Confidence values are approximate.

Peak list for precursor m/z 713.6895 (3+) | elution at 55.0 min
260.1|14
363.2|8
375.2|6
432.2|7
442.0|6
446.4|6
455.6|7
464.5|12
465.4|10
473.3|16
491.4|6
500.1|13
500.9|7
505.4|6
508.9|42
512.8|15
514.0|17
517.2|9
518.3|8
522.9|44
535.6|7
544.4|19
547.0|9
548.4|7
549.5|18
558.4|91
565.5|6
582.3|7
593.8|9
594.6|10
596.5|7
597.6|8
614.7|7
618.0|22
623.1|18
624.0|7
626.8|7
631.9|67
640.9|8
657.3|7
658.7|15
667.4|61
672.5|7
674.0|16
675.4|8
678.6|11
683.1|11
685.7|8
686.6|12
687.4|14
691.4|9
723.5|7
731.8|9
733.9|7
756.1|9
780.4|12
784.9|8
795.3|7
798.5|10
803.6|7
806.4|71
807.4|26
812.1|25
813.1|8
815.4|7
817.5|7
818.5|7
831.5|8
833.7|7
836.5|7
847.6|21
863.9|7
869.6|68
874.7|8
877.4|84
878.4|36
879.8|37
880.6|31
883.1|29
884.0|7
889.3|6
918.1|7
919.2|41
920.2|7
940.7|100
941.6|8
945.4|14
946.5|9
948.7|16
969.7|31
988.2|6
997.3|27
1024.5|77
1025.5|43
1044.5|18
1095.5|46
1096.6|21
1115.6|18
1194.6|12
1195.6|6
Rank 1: no confident match

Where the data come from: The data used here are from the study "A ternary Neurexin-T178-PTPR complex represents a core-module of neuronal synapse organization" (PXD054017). Species in the dataset: Mus musculus and Rattus norvegicus. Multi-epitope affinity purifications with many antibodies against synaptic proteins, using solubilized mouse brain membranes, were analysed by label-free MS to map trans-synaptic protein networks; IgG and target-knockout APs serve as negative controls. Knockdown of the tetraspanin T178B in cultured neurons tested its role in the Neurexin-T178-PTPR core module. Sample details: material: brain membrane fraction; treatment: affinity purification with anti-NRX1-3; method: Orbitrap Elite, CID top10. Enzyme used for proteolysis: trypsin. Low-resolution MS/MS; allow 0.5 m/z on fragment masses.